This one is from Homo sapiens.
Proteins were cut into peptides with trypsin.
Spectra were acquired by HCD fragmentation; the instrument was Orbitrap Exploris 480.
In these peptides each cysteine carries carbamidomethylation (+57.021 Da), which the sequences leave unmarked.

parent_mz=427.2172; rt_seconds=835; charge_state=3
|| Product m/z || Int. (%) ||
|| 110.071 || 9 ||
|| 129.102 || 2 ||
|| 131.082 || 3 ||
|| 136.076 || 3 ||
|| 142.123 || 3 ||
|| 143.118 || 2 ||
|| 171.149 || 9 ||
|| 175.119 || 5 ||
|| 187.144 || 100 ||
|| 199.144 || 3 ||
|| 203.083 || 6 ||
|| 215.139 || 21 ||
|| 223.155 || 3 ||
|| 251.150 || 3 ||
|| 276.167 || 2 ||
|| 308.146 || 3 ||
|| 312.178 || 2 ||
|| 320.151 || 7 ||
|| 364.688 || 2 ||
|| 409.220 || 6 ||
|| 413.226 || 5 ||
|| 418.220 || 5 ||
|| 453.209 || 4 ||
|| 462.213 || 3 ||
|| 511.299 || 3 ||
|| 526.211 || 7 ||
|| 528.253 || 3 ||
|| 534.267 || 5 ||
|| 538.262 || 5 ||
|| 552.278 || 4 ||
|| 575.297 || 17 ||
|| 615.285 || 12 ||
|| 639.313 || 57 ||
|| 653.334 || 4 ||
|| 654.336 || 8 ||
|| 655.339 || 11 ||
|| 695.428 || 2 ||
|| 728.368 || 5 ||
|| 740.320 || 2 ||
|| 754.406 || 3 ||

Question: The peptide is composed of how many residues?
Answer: 11 residues long.

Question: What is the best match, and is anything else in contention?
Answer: HLDSVLSDHTR (0.99)

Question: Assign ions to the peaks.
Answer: 110.071 (imm H), 175.119 (y1+), 223.155 (a2+), 251.150 (b2+), 276.167 (y2+), 308.146 (y5++), 364.688 (y6++), 413.226 (y3+), 453.209 (b4+), 528.253 (y4+), 534.267 (b5-H2O+), 552.278 (b5+), 615.285 (y5+), 728.368 (y6+)

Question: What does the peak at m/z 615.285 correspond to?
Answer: The annotation at m/z 615.285 is y5+, which stands for the last 5 residues (SDHTR), charge 1+.